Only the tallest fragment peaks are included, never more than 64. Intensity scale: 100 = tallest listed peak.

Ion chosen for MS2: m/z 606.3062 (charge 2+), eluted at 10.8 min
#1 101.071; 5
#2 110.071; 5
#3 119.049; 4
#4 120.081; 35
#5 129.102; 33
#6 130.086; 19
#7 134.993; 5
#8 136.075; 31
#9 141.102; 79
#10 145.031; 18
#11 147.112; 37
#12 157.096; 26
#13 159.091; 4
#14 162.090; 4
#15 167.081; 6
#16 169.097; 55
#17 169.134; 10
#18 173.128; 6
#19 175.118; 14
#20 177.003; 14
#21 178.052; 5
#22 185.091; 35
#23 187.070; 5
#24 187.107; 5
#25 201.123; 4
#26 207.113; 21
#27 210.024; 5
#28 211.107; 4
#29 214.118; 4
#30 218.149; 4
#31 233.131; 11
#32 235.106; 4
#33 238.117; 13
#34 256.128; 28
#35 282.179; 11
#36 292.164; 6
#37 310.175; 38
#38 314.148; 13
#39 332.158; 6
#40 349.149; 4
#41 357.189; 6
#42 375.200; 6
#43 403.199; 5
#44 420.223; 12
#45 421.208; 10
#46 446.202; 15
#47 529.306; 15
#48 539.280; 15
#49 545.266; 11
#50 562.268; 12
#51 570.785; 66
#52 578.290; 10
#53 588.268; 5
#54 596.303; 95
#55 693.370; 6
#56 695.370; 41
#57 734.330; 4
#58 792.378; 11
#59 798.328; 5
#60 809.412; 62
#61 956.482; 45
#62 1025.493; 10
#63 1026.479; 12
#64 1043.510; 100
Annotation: y1 +K = 147.112; y2 +Y = 310.175; y4 +TQ = 539.280; y5 +G = 596.303; y6 +V = 695.370; y7 +N = 809.412; y8 +F = 956.482; y9 +S = 1043.510; y10++ +P = 570.785; b2 +AP = 169.097; b3 +S = 256.128; b4 +F = 403.199; y1-H2O = 129.102; y1-NH3 = 130.086; y2-H2O = 292.164; y3-H2O = 420.223; y3-NH3 = 421.208; y5-H2O = 578.290; y7-NH3 = 792.378; y9-H2O = 1025.493; y9-NH3 = 1026.479; y10-NH3++ = 562.268; b3-H2O = 238.117; a2 = 141.102; a4 = 375.200; VG internal = 157.096; PS-H2O internal = 167.081; PS internal = 185.091; SF-CO internal = 207.113; NV internal = 214.118; SF internal = 235.106; PSF-H2O internal = 314.148; PSF internal = 332.158; SFN internal = 349.149; PSFN internal = 446.202; PSFNV internal = 545.266; immonium Q = 101.071; immonium F = 120.081; immonium Y = 136.075
Top hit: APSFNVGTQYK
Conf.: confident
Competing matches: none found
Theoretical neutral mass: 1210.5982 Da
Explained intensity: 85%
Backbone bonds with an ion: 9 of 10

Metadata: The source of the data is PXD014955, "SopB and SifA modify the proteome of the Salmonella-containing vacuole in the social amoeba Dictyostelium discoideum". The study covers Dictyostelium discoideum and Salmonella enterica subsp. enterica serovar Typhimurium str. 14028S. Protease: trypsin. Acquired on Q Exactive with HCD.